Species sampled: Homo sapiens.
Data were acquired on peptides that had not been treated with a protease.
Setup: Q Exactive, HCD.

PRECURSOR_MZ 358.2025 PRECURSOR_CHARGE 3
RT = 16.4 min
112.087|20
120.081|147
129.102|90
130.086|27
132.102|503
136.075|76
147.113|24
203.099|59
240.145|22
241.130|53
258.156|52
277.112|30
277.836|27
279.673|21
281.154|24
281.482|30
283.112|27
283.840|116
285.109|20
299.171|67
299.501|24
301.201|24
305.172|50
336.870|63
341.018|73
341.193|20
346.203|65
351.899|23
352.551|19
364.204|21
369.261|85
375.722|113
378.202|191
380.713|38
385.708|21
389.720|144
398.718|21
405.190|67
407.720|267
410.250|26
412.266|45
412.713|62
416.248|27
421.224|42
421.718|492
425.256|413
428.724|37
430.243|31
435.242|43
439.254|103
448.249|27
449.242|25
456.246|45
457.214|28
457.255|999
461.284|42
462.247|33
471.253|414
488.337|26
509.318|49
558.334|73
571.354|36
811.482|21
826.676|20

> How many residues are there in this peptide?
Residue count: 9.

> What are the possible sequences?
TRM[Oxidation]PPRSVL
Confidence: 99%
Alternative assignments: nothing close

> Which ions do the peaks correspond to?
{"Imm-R-NH3": 112.087, "y1": 132.102, "b3++": 203.099, "b2-H2O": 240.145, "b2-NH3": 241.130, "b2": 258.156, "prec-CH4SO+++": 336.870, "b3-CH4SO": 341.193, "b6++": 378.202, "b3": 405.190, "b7-H2O++": 412.713, "b7++": 421.718, "b8-H2O++": 462.247, "b8++": 471.253, "y5": 571.354}

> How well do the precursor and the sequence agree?
Theoretical m/z 358.2026; mass error -0.2 ppm.

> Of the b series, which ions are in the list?
b2, b3, b6, b7 and b8.

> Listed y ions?
y1 and y5.